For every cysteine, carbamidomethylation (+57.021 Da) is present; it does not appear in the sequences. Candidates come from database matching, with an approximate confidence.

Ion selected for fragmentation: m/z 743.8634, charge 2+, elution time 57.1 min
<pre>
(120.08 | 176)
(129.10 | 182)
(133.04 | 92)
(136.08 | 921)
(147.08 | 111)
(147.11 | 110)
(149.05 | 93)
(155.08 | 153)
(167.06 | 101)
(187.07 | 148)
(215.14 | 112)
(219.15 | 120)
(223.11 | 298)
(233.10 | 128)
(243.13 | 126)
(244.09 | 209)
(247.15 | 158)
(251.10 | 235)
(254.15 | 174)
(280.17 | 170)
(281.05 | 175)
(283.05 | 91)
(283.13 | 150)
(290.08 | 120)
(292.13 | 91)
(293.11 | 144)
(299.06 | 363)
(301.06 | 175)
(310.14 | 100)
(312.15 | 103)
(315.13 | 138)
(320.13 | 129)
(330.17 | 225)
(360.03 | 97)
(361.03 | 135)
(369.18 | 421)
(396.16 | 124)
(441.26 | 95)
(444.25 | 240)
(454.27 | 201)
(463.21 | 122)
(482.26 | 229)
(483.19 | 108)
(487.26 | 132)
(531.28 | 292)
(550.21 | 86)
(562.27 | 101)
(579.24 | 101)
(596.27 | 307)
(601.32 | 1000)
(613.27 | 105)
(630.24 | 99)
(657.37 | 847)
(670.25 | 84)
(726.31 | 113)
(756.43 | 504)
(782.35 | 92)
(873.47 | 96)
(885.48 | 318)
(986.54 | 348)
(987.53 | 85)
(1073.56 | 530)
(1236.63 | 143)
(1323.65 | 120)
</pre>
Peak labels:
  136.08 imm(Y)
  223.11 a2
  233.10 b2-18
  251.10 b2
  312.15 int. TEV-18
  330.17 int. TEV
  396.16 b3-18
  441.26 int. GLNR
  483.19 b4-18
  487.26 y4
  657.37 y6
  756.43 y7
  885.48 y8
  986.54 y9
  1073.56 y10
  1236.63 y11
  1323.65 y12
Possible sequences:
* YSYSTEVGLNRPT	almost certain
Chemical formula: C65H99N17O23 | Calculated mass: 1485.7100 Da | Precursor error: +1.5 ppm | Explained intensity: 40% | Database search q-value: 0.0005 | From protein: Microsomal triglyceride transfer protein large subunit (mttp, A0A0R4IVV0) | Protein positions: 34-46 | Neutral mass: 1485.712 Da | Peptide ends: one end was not made by the enzyme

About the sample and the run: This one is from Danio rerio. Protease: trypsin. For these measurements the instrument was Orbitrap Exploris 480 and fragmentation was done by HCD.